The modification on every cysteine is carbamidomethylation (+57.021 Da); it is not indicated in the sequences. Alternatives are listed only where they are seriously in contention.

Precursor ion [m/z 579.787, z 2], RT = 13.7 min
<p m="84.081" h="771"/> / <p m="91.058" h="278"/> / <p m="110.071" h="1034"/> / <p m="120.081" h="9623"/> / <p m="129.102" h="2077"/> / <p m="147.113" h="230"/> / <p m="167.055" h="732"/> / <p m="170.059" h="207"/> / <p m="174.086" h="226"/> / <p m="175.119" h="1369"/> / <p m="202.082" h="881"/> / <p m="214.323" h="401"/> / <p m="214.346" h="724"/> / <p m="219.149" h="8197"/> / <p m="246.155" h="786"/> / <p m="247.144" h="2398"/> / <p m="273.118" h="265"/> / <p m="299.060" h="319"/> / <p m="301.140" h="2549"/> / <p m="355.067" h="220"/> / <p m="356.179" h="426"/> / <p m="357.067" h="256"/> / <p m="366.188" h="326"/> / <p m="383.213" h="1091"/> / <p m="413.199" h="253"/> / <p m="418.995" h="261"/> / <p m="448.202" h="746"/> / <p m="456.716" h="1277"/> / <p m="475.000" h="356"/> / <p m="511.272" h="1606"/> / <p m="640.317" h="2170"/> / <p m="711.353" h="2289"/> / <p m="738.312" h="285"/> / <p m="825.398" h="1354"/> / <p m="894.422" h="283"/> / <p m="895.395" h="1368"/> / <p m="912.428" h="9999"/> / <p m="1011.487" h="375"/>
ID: FVSNAEQHAR
P(correct): 99%
Modified residues: none
Elemental formula: C49H75N17O16
Bonds covered: 9 of 9
Source protein: Uncharacterized protein (DPMN_026087, A0A9D4LSK1)
Neutral mass: 1157.559 Da
Order not shown by the fragments: none
Fragment annotation: 110.07: immonium H, 120.08: immonium F, 174.09: int(SN-CO), 175.12: y1+, 202.08: int(SN), 219.15: a2+, 246.16: y2+, 247.14: b2+, 273.12: int(SNA), 356.18: y6++, 366.19: y3-NH3+, 383.21: y3+, 413.20: y7++, 448.20: b8-H2O++, 456.72: y8++, 511.27: y4+, 640.32: y5+, 711.35: y6+, 825.40: y7+, 894.42: y8-H2O+, 895.40: b8-H2O+, 912.43: y8+, 1011.49: y9+

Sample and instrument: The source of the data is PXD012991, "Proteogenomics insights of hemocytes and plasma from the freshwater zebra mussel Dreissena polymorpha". The origin of the sample is Dreissena polymorpha. The digestion used trypsin. Data acquired on Q Exactive.